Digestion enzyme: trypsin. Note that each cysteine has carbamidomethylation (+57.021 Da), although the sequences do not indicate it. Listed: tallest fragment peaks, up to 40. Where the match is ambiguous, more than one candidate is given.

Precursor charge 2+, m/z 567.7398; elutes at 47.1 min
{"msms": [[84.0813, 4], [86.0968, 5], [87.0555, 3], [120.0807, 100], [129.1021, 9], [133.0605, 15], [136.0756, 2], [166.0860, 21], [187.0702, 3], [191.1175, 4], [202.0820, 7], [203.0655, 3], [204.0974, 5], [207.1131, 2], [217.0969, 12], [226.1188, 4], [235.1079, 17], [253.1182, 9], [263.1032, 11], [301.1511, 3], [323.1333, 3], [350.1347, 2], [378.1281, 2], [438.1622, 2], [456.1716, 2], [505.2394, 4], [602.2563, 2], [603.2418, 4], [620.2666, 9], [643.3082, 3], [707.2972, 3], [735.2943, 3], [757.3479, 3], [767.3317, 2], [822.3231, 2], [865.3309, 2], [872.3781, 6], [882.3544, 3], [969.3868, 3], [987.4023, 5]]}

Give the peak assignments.
* 166.09 = y1
* 253.12 = y2
* 643.31 = y5
* 757.35 = y6
* 872.38 = y7
* 987.40 = y8
* 263.10 = b2
* 378.13 = b3
* 620.27 = b5
* 767.33 = b6
* 882.35 = b7
* 969.39 = b8
* 602.26 = b5-H2O
* 603.24 = b5-NH3
* 865.33 = b7-NH3
* 235.11 = a2
* 350.13 = a3
* 203.07 = internal DS
* 505.24 = internal DNKF
* 84.08 = imm K-NH3
* 87.06 = imm N
* 120.08 = imm F

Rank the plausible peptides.
FDDNKFDSF
Conf.: confident
Other candidates: n/a

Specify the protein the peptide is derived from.
Uncharacterized protein (SMACR_05542, A0A8S9A1P9), residues 229 to 237.

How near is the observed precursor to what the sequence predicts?
The calculated value is m/z 567.7406, and the resulting error is -1.3 ppm.

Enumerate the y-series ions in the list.
y1, y2, y5, y6, y7 and y8.